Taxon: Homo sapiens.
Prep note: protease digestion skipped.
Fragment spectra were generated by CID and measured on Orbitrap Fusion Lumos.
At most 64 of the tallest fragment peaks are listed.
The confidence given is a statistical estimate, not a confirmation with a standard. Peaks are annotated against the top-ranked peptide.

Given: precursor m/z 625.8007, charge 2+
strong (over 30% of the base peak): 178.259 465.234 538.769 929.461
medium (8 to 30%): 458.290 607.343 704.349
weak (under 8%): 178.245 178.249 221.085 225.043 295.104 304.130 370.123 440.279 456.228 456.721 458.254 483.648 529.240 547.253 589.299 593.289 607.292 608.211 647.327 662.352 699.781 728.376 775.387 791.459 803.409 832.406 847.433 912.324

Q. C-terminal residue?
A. Arginine, R.

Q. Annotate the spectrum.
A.
647.327,y5
704.349,y6
775.387,y7
832.406,y8
929.461,y9
465.234,y9++
538.769,y10++
547.253,b6
456.228,y9-H2O++
456.721,y9-NH3++
304.130,b3-H2O
529.240,b6-H2O

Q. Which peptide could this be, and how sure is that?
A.
  SSFPGAGNTWAR (near certain)

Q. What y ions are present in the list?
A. y5, y6, y7, y8, y9 and y10.

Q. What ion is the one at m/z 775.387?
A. Assignment for m/z 775.387: y7, i.e. the last 7 residues (AGNTWAR), charge 1+.

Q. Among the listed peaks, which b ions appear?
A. b6.